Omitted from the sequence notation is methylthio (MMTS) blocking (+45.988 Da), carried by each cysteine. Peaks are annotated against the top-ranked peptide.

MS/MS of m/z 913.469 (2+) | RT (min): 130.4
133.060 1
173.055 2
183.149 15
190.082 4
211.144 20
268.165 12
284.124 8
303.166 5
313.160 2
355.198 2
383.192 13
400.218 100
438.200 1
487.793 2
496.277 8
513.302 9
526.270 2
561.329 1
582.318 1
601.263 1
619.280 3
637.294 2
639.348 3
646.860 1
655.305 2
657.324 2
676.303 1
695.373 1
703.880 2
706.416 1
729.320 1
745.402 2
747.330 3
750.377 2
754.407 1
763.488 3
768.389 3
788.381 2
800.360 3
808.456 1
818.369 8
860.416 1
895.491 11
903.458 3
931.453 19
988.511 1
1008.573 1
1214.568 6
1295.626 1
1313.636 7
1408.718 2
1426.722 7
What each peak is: 133.06 y_1 +N; 190.08 y_2 +G; 303.17 y_3 +L; 400.22 y_4 +P; 513.30 y_5 +L; 895.49 y_9; 1008.57 y_10 +L; 747.33 b_8; 818.37 b_9 +A; 931.45 b_10 +L; 1214.57 b_13 +PAD; 1313.64 b_14 +V; 1426.72 b_15 +L; 173.06 y_2-NH3; 383.19 y_4-NH3; 496.28 y_5-NH3; 601.26 b_6-H2O; 729.32 b_8-H2O; 800.36 b_9-H2O; 1295.63 b_14-H2O; 1408.72 b_15-H2O; 903.46 a_10; 183.15 int(LP-CO); 211.14 int(LP); 268.17 int(PLG); 284.12 int(EGP)
Interpretation: YEGPTAGAALPADVLPLGN
ID confidence: very high, 99%
PTMs: none; Monoisotopic mass: 1824.9258 Da; Matched intensity: 85%; Source protein: Venom allergen/ancylostoma secreted protein-like 1 isoform 1 (G4XWW3); Protein positions: 145-163; Species: Heligmosomoides polygyrus; Cleavage: one end was not made by the enzyme; Order taken from the database: Y1-A8, P11-D13

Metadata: Sample origin: Heligmosomoides polygyrus bakeri. Proteins were cut into peptides with trypsin. What were the spectra measured on? LTQ Orbitrap Elite.